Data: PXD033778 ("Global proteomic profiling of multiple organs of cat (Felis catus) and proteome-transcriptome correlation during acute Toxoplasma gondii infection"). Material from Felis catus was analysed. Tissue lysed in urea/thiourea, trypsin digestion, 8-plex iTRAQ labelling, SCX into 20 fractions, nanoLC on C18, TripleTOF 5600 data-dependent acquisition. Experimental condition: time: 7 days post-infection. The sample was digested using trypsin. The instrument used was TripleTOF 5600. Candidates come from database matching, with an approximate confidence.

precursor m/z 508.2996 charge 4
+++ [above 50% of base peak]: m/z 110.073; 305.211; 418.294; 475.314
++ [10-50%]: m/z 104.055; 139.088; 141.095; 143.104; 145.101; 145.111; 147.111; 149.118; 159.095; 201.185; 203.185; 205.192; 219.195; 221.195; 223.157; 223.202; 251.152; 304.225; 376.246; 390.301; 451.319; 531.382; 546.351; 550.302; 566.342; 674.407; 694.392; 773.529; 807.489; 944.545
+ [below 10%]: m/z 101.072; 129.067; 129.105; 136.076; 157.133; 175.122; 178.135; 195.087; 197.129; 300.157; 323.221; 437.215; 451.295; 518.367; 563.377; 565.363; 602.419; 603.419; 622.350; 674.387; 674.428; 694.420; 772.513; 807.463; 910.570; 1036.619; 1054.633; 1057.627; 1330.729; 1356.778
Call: [iTRAQ8plex]-LGAQLADLHLENK[iTRAQ8plex]
Confidence: firm
Other possibilities: none
Share of listed intensity explained: 48% | Protein: protein-ribulosamine 3-kinase (FN3KRP, A0ABI7WIG1) | Location: 103-115
Explained peaks: 101.072 -> Q immonium; 110.073 -> H immonium; 300.157 -> int(LAD); 305.211 -> whole tag; 390.301 -> a1; 418.294 -> b1; 437.215 -> int(ADLH); 451.319 -> y1; 475.314 -> b2; 518.367 -> a3; 546.351 -> b3; 565.363 -> y2; 622.350 -> y8²⁺; 674.407 -> b4; 694.392 -> y3; 807.489 -> y4; 944.545 -> y5; 1057.627 -> y6; 1356.778 -> y9